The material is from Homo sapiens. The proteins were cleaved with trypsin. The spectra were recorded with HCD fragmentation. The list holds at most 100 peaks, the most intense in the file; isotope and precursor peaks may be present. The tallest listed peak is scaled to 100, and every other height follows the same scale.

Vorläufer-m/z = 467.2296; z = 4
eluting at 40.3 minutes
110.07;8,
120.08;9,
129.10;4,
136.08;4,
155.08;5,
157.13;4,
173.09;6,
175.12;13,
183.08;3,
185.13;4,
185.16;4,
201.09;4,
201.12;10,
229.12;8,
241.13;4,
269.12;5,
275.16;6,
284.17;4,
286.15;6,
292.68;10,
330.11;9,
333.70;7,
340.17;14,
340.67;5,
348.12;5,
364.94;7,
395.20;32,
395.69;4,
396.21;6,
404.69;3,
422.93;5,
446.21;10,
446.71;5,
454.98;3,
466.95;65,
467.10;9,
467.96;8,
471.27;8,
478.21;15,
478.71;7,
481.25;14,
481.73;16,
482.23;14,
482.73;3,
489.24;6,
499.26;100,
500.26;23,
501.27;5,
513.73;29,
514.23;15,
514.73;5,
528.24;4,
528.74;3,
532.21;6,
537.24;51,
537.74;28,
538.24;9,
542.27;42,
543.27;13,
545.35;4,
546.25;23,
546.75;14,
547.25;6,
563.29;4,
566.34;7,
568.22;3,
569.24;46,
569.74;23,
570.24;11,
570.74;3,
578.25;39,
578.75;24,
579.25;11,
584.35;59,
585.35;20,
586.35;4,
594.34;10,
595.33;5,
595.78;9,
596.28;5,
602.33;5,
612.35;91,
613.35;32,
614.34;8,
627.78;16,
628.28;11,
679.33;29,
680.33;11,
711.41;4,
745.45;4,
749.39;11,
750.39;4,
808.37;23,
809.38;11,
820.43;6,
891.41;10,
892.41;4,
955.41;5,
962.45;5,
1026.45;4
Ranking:
1) ERVNIVEAM[Oxidation]EHFGYR	very strong
Modifications: oxidation on M9
Elemental formula: C81H124N24O25S
Monoisotopic mass: 1864.8890 Da
Precursor error: +0.1 ppm
Share of listed intensity explained: 77%
Stretches of unproven order: E1-R2, V3-N4, G13-Y14
Matched peaks:
  175.12 y1
  395.20 y3
  542.27 y4
  679.33 y5
  340.17 y5++
  808.37 y6
  404.69 y6++
  955.41 y7
  478.21 y7++
  1026.45 y8
  513.73 y8++
  578.25 y9++
  627.78 y10++
  286.15 b2
  499.26 b4
  612.35 b5
  711.41 b6
  395.69 y6-H2O++
  891.41 y7-CH4SO
  446.21 y7-CH4SO++
  962.45 y8-CH4SO
  481.73 y8-CH4SO++
  546.25 y9-CH4SO++
  569.24 y9-H2O++
  595.78 y10-CH4SO++
  269.12 b2-NH3
  481.25 b4-H2O
  241.13 b4-H2O++
  594.34 b5-H2O
  471.27 a4
  584.35 a5
  173.09 internal EA-CO
  183.08 internal EA-H2O
  201.09 internal EA
  201.12 internal VE-CO
  229.12 internal VE
  330.11 internal EAM[Oxidation]-H2O
  348.12 internal EAM[Oxidation]
  110.07 imm(H)
  120.08 imm(F)
  136.08 imm(Y)
  340.67 y5++ M+1
  396.21 y3 M+1
  446.71 y7-CH4SO++ M+1
  478.71 y7++ M+1
  482.23 y8-CH4SO++ M+1
  482.73 y8-CH4SO++ M+2
  500.26 b4 M+1
  501.27 b4 M+2
  514.23 y8++ M+1
  514.73 y8++ M+2
  543.27 y4 M+1
  546.75 y9-CH4SO++ M+1
  547.25 y9-CH4SO++ M+2
  569.74 y9-H2O++ M+1
  570.24 y9-H2O++ M+2
  578.75 y9++ M+1
  579.25 y9++ M+2
  585.35 a5 M+1
  586.35 a5 M+2
  596.28 y10-CH4SO++ M+1
  613.35 b5 M+1
  628.28 y10++ M+1
  680.33 y5 M+1
  809.38 y6 M+1
  892.41 y7-CH4SO M+1